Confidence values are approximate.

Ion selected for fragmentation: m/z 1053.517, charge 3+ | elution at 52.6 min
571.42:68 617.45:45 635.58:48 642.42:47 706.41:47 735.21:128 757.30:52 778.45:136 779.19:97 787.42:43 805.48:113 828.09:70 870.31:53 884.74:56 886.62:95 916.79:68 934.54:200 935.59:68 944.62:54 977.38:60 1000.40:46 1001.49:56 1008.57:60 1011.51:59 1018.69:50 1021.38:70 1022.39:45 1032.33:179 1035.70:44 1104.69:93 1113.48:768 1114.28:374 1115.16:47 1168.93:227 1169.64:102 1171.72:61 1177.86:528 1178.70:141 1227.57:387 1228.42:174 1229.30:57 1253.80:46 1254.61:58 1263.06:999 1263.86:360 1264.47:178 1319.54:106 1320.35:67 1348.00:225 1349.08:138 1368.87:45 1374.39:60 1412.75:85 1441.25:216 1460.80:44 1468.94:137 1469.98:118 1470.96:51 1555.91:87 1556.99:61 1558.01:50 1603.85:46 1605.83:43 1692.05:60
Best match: MM[Oxidation]GEGIAVEPSSGEIVSPAEGEVIQIFHTK, possible, 60%; or M[Oxidation]MGEGIAVEPSSGEIVSPAEGEVIQIFHTK, possible, 40%
The site of the modification is ambiguous.
Protein: Phosphotransferase enzyme IIA component PtsA (ptsA, P50829); Protein positions: 43-72; Species: Bacillus subtilis; Neutral mass: 3157.529 Da
Peaks accounted for (first sequence): [(886.62, "y7"), (1171.72, "y10"), (1468.94, "y13"), (735.21, "y13^2+"), (1555.91, "y14"), (778.45, "y14^2+"), (828.09, "y15^2+"), (884.74, "y16^2+"), (1021.38, "y19^2+"), (1113.48, "y21^2+"), (1177.86, "y22^2+"), (1227.57, "y23^2+"), (1263.06, "y24^2+"), (1319.54, "y25^2+"), (1348.00, "y26^2+"), (706.41, "b7"), (805.48, "b8"), (934.54, "b9"), (1603.85, "b16"), (1168.93, "y22-H2O^2+"), (1253.80, "y24-H2O^2+"), (787.42, "b8-H2O"), (935.59, "b9 M+1"), (1469.98, "y13 M+1"), (1556.99, "y14 M+1")]

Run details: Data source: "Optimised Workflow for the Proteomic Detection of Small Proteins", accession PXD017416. Species: Bacillus subtilis subsp. subtilis str. 168. Recorded for this sample: strain: 168 trp+; material: cells (intracellular proteins); extract: Lys-C digest; method: LTQ Orbitrap Elite, CID. These are CID spectra. Fragment masses are of low resolution, good to about 0.5 m/z.